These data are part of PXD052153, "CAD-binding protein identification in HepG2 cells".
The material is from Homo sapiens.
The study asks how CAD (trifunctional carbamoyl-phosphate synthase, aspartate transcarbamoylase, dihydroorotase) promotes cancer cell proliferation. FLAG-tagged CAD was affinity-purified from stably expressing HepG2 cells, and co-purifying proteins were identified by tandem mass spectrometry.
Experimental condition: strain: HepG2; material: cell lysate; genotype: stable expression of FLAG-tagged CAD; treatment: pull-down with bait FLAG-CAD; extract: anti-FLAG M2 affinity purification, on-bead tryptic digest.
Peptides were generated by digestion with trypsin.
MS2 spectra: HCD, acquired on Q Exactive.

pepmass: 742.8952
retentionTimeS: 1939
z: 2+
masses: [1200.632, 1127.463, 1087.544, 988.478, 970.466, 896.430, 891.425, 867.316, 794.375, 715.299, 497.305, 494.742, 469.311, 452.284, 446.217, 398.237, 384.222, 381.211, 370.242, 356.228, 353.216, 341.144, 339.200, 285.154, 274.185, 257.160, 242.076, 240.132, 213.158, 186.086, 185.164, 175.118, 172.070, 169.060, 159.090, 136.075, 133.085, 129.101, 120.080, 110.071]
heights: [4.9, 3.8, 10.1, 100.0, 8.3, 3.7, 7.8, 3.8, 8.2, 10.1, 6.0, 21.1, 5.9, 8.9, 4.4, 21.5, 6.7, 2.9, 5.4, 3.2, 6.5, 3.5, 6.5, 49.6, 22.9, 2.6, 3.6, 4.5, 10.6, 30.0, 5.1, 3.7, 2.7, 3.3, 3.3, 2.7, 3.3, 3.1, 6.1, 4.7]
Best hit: GQVLVPPGYGQDVR
Certainty: 0.99
Mods: none; Molecular formula: C66H105N19O20; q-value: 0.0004; Protein: Multifunctional protein CAD (CAD, P27708); Position in protein: 1797-1810; Precursor neutral mass: 1483.776 Da; Residues whose order the peaks leave open: G1-Q2, G8-D12
Peak annotations:
Imm-Y	136.075
b2-NH3+	169.060
y1+	175.118
int. VL-CO	185.164
b2+	186.086
int. VL	213.158
a3+	257.160
y2+	274.185
b3+	285.154
a4+	370.242
b4-NH3+	381.211
b4+	398.237
y8++	446.217
a5+	469.311
y9++	494.742
b5+	497.305
y7+	794.375
y8+	891.425
y9-H2O+	970.466
y9+	988.478
y10+	1087.544
y11+	1200.632